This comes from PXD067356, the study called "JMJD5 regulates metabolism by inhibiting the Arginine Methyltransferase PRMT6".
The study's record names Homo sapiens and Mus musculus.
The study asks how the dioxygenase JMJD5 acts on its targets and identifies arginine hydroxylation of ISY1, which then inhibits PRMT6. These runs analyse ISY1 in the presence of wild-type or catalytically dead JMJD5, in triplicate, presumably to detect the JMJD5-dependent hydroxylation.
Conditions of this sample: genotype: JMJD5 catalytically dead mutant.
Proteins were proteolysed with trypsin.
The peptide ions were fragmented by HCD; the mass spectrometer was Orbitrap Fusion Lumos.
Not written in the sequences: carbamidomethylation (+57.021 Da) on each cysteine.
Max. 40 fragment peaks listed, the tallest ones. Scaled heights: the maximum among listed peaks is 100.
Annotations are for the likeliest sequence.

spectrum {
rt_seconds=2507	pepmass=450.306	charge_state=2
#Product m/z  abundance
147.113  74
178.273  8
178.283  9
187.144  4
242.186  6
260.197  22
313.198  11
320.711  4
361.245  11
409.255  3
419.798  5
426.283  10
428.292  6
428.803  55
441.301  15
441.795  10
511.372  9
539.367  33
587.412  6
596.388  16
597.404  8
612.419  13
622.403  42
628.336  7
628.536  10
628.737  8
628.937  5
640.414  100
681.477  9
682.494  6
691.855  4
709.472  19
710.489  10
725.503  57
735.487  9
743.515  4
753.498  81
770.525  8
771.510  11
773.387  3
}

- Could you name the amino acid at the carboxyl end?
  K, that is, lysine.

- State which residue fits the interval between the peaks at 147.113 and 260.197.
  Gap of 113.084 observed, consistent with residue mass 113.084 for leucine or isoleucine (L/I).

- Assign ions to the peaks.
  147.11 (y1), 242.19 (y2-H2O), 260.20 (y2), 313.20 (b2), 320.71 (b5²⁺), 361.25 (y3), 409.26 (b3-NH3), 426.28 (b3), 441.30 (prec-H2O²⁺), 441.80 (prec-NH3²⁺), 511.37 (a4), 539.37 (b4), 587.41 (y5), 612.42 (a5), 622.40 (b5-H2O), 640.41 (b5), 725.50 (y6-H2O), 735.49 (b6-H2O), 743.52 (y6), 753.50 (b6)

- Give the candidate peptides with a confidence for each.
  (carb)-IRLLTLK (strong, 85%)